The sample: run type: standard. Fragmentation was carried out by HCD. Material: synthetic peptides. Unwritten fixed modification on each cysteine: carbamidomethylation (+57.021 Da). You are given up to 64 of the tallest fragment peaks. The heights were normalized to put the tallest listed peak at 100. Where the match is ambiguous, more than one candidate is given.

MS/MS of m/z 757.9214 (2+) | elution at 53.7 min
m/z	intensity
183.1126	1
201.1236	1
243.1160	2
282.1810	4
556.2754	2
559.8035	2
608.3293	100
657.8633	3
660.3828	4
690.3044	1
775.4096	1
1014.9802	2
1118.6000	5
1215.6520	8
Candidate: VTVPPFVDPLFQR (0.90)
Molecular formula: C73H111N17O18
Calculated monoisotopic mass: 1513.8293 Da
Error: -0.7 ppm
Share of listed intensity explained: 96%
Backbone bonds with an ion: 5 of 12
Precursor neutral mass: 1513.828 Da
Residues the ladder does not order: V1-T2, P5-V7, P9-R13
Matched peaks:
m/z 183.1126: b2-H2O+
m/z 201.1236: b2+
m/z 282.1810: b3-H2O+
m/z 556.2754: int(PPFVD)
m/z 559.8035: y9++
m/z 608.3293: y10++
m/z 657.8633: y11++
m/z 660.3828: y5+
m/z 775.4096: y6+
m/z 1118.6000: y9+
m/z 1215.6520: y10+